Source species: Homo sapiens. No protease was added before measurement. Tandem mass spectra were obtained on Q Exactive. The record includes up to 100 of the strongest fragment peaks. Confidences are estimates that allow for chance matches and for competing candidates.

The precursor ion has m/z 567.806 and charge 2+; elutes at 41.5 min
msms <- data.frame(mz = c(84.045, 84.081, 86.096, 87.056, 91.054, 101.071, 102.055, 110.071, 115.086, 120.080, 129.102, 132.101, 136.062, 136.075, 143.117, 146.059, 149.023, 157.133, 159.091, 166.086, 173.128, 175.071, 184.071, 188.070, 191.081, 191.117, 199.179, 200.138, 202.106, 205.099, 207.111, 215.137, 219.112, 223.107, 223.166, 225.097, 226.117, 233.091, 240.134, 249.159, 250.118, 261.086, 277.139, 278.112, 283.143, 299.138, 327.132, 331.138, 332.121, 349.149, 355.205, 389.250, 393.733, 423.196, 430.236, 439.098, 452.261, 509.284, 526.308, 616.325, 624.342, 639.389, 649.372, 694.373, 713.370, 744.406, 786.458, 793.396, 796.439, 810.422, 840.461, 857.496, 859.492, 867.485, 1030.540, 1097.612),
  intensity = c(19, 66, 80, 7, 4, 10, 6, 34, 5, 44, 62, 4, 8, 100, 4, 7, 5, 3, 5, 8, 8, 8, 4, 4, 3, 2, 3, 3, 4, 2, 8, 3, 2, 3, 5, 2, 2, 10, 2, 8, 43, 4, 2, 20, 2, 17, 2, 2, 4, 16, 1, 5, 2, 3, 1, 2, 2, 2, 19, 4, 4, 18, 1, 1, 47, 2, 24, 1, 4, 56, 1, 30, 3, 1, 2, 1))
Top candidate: NYAFLHRTL, confident
Mods: none
Molecular formula: C53H79N15O13
Theoretical neutral mass: 1133.5982 Da
Bond coverage: 6 of 8
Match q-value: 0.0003
Neutral mass: 1133.597 Da
Interpreted peaks: 136.08: Imm-Y, 86.10: Imm-L/I, 120.08: Imm-F, 250.12: a2, 110.07: Imm-H, 857.50: y7, 786.46: y6, 278.11: b2, 526.31: y4, 639.39: y5, 349.15: b3, 87.06: a1, 389.25: y3, 332.12: b3-NH3, 132.10: y1, 261.09: b2-NH3, 215.14: y2-H2O, 191.12: internal-AF-CO, 219.11: internal-AF, 509.28: y4-NH3, 393.73: y6^2, 331.14: b3-H2O, 840.46: y7-NH3